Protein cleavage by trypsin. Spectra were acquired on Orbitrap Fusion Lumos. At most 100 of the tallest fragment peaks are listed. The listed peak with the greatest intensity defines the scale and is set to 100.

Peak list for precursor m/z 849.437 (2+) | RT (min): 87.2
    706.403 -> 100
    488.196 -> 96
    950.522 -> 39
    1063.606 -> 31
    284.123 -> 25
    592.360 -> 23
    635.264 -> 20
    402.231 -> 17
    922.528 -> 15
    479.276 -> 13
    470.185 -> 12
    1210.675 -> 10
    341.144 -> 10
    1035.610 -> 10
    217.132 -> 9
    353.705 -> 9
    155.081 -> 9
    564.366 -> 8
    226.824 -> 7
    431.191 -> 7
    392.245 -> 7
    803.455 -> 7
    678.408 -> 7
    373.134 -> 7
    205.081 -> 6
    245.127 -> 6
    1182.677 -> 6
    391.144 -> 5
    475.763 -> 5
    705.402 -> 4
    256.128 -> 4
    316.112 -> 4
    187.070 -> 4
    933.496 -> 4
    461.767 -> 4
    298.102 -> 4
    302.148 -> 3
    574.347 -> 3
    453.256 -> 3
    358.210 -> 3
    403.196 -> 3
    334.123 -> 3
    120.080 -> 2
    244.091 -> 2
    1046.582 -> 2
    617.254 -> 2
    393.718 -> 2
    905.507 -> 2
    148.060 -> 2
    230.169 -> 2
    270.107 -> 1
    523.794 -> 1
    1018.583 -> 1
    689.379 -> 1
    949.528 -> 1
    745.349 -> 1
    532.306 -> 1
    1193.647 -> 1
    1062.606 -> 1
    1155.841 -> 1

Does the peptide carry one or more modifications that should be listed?
Yes, the peptide carries a TMTpro tag on the N-terminus.

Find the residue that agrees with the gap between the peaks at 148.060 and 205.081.
Gap of 57.021 observed, consistent with residue mass 57.021 for glycine (G).

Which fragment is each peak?
148.06,y1 +E
205.08,y2 +G
334.12,y3 +E
391.14,y4 +G
488.20,y5 +P
635.26,y6 +F
392.25,b1 +(+304.21)-S
479.28,b2 +S
592.36,b3 +I
706.40,b4 +N
803.46,b5 +P
950.52,b6 +F
1063.61,b7 +L
1210.68,b8 +F
187.07,y2-18
316.11,y3-18
373.13,y4-18
470.19,y5-18
617.25,y6-18
574.35,b3-18
689.38,b4-17
933.50,b6-17
1046.58,b7-17
1193.65,b8-17
564.37,a3
678.41,a4
922.53,a6
1035.61,a7
1182.68,a8
155.08,int(PG)
217.13,int(PF-28)
244.09,int(GEG)
245.13,int(PF)
284.12,int(PGE)
302.15,int(FPG)
341.14,int(PGEG)
358.21,int(PFL)
431.19,int(FPGE)
120.08,immonium F

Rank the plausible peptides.
1) (+304.21)-SSINPFLFPGEGE, firm

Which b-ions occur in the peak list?
b1, b2, b3, b4, b5, b6, b7 and b8.

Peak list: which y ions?
y1, y2, y3, y4, y5 and y6.

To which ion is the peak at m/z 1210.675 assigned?
m/z 1210.675 represents b8, namely the first 8 residues (SSINPFLF), charge 1+.